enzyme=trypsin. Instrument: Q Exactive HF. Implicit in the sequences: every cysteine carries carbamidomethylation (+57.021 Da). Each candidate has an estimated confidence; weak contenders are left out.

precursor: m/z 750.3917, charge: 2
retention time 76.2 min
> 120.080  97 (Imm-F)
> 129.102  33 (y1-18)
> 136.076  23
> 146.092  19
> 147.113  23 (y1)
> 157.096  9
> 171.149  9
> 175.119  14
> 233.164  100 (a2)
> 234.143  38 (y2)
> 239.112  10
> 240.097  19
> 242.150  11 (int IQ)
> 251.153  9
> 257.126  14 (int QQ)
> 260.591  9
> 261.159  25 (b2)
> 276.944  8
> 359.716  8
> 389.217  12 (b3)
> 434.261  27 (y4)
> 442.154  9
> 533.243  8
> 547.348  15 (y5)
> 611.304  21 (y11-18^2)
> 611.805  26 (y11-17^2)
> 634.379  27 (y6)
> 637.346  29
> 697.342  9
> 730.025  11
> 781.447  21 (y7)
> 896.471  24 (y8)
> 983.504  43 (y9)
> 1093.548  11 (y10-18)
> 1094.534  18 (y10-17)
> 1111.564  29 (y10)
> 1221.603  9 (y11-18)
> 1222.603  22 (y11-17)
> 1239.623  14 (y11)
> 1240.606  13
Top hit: FIQQSDFSLSISK - 99%
Modified residues: none
Matched intensity: 75%
Bond coverage: 10 of 12
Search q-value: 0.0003
Stretches of unproven order: F1-I2, S10-I11